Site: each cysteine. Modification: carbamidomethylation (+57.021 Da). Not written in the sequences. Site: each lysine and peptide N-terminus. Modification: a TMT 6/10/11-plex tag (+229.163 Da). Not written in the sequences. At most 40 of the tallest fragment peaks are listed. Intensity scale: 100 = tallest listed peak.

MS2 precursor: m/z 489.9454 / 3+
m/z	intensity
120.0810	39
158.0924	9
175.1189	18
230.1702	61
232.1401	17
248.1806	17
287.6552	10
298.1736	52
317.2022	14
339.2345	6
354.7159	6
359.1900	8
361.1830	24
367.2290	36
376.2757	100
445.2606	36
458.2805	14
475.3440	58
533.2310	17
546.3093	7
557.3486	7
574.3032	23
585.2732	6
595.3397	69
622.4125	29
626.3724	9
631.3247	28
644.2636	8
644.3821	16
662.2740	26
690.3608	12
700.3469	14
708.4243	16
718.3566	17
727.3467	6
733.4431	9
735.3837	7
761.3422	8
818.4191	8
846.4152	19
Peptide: SQEGSQFVK (0.99)
Calculated monoisotopic mass: 1466.8135 Da; Precursor error: +0.6 ppm; Explained intensity: 58%; Bonds covered: 8 of 8; Protein: Eukaryotic peptide chain release factor subunit 1 (ETF1, P62495); Observed mass: 1466.814 Da; Order taken from the database: none
Peaks accounted for:
376.2757,y1
230.1702,whole tag
475.3440,y2
120.0810,imm. F
445.2606,b2
367.2290,y4-NH3^2
622.4125,y3
631.3247,b4
574.3032,b3
846.4152,b6
718.3566,b5
317.2022,b1
700.3469,b5-H2O
690.3608,a5
733.4431,y4-NH3
818.4191,a6
546.3093,a3
Likely also present: IDVSVAAGHTDR [z=3] - y1 175.1189, b2 458.2805, b3 557.3486, y5 585.2732, b4 644.3821, y7 727.3467

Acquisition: Sample origin: Homo sapiens. The proteins were cleaved with trypsin. MS/MS on Q Exactive, fragmentation by HCD.